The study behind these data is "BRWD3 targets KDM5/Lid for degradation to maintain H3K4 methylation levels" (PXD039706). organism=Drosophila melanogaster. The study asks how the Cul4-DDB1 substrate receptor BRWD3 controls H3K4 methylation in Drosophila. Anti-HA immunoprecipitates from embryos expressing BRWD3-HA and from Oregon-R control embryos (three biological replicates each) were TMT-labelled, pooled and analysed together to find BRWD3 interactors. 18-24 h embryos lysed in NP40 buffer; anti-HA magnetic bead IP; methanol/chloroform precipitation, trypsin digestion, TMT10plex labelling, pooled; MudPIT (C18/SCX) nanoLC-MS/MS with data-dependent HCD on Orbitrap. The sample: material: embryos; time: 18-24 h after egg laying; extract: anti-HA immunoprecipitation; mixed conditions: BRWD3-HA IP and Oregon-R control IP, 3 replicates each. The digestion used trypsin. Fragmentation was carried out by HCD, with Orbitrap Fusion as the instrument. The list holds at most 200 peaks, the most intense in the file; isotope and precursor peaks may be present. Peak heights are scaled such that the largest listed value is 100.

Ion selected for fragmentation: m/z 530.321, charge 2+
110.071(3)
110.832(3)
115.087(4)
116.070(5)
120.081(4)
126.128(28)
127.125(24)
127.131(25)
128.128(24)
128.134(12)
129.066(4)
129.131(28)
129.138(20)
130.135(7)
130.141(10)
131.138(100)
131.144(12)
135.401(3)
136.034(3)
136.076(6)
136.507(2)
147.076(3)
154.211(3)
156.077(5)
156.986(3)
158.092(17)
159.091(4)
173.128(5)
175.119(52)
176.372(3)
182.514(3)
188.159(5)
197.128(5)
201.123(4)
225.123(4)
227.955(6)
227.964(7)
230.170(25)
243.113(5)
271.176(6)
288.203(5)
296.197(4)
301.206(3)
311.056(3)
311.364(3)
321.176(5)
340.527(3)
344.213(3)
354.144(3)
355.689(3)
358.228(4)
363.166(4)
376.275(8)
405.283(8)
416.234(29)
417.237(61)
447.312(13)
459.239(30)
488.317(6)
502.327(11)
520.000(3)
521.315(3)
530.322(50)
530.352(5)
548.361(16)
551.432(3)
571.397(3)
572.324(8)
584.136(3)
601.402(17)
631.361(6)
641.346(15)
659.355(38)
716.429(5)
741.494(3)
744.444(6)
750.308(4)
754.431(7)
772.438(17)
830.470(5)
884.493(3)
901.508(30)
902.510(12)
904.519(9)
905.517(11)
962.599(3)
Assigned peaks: 175.119 [y1 +R] | 288.203 [y2 +L] | 488.317 [y4 +SL] | 601.402 [y5 +L] | 301.206 [y5^2+] | 716.429 [y6 +D] | 344.213 [b1 +(+229.16)-N] | 459.239 [b2 +D] | 572.324 [b3 +L] | 659.355 [b4 +S] | 772.438 [b5 +L] | 158.092 [y1-17] | 271.176 [y2-17] | 641.346 [b4-18] | 754.431 [b5-18] | 631.361 [a4] | 744.444 [a5] | 521.315 [precursor-18^2+] | 530.322 [precursor^2+] | 230.170 [cleaved tag] | 126.128 [reporter ion] | 127.125 [reporter ion] | 127.131 [reporter ion] | 128.128 [reporter ion] | 128.134 [reporter ion] | 129.131 [reporter ion] | 129.138 [reporter ion] | 130.135 [reporter ion] | 130.141 [reporter ion] | 131.138 [reporter ion] | 131.144 [reporter ion]
Top hit: (+229.16)-NDLSLLR (95%)
PTMs: a TMT 6/10/11-plex tag on the N-terminus | Theoretical neutral mass: 1058.6287 Da | Intensity explained: 62% | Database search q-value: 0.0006